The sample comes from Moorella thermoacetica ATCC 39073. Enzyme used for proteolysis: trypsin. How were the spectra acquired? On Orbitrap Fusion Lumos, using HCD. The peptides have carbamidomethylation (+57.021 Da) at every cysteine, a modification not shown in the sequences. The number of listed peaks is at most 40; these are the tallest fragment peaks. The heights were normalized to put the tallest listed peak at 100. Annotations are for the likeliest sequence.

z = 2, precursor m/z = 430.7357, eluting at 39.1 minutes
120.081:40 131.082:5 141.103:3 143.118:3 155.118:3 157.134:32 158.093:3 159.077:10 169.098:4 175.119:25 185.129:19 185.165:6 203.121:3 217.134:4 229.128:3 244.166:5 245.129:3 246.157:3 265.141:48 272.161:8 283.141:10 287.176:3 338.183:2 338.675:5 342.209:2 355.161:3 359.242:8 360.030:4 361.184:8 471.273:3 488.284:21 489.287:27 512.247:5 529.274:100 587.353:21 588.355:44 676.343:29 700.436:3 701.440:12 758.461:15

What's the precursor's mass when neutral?
Take the m/z, subtract 1.00728, multiply what remains by 2, and you get 859.457 Da.

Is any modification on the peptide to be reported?
No modifications to list.

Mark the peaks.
{"175.119": "y1", "361.184": "y3", "529.274": "y5", "265.141": "y5^2", "676.343": "y6", "338.675": "y6^2", "185.129": "b2", "158.093": "y1-NH3", "512.247": "y5-NH3", "157.134": "a2", "141.103": "int. PA-CO", "169.098": "int. PA", "217.134": "int. FP-CO", "245.129": "int. FP", "355.161": "int. PAAD", "120.081": "immonium F"}

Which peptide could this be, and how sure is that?
ALFPAADR (confidence 98%)
Probable co-eluting peptide: TGLVELAR [z=2] - b2 159.077, y2 246.157, b3 272.161, y3 359.242, y4 488.284, y5 587.353, y6 700.436